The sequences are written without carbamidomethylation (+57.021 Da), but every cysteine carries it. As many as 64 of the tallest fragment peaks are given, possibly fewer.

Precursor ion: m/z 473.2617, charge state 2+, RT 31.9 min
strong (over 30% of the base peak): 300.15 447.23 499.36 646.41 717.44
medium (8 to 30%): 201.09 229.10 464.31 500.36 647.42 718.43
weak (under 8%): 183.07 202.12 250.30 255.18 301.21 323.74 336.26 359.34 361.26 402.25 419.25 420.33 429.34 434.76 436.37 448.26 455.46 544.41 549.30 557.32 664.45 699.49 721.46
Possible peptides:
1) DLAFPGGIR (99%)
PTMs: none
Calculated monoisotopic mass: 944.5080 Da
Share of listed intensity explained: 93%
Matched peaks:
mz,ion
201.09,a(2)
229.10,b(2)
300.15,b(3)
359.34,y(7)²⁺
402.25,y(4)
419.25,a(4)
429.34,b(4)-H2O
447.23,b(4)
448.26,b(4) iso1
464.31,precursor-H2O²⁺
499.36,y(5)
500.36,y(5) iso1
646.41,y(6)
647.42,y(6) iso1
717.44,y(7)
718.43,y(7) iso1

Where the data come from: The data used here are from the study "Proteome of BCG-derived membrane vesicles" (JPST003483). Sample source (organism): Mycobacterium tuberculosis variant bovis BCG. Sample conditions: strain: BCG; material: membrane vesicles; extract: SDS-PAGE in-gel tryptic digest. The peptides come from proteins digested with trypsin. What were the spectra measured on? LTQ Orbitrap Velos Pro. Fragments were measured at unit resolution, so match them within 0.5 m/z.